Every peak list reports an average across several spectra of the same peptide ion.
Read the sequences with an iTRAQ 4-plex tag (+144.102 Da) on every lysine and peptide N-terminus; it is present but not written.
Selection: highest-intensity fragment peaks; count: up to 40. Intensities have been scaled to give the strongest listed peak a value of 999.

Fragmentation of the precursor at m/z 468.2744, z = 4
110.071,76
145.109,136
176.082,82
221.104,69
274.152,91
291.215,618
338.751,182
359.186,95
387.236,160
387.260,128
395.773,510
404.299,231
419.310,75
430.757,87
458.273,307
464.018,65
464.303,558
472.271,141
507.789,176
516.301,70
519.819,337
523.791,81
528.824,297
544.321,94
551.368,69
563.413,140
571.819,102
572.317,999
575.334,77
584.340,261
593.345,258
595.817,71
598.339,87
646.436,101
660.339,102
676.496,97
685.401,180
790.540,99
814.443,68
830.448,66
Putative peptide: ELANLEEHNLKK
Confidence: almost certain
Mods: only the fixed ones
Matched intensity: 76%
Bonds covered: 11 of 11
Residues whose order the peaks leave open: none
Peak identities:
mz,ion
291.215,y1
563.413,y2
676.496,y3
338.751,y3++
790.540,y4
395.773,y4++
464.303,y5++
528.824,y6++
593.345,y7++
274.152,b1
387.236,b2
458.273,b3
572.317,b4
685.401,b5
814.443,b6
387.260,y4-NH3++
519.819,y6-H2O++
584.340,y7-H2O++
544.321,a4
464.018,p-NH3++++
110.071,imm H
145.109,cleaved tag

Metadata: The sample comes from Plasmodium falciparum. Method used for fragmentation: HCD.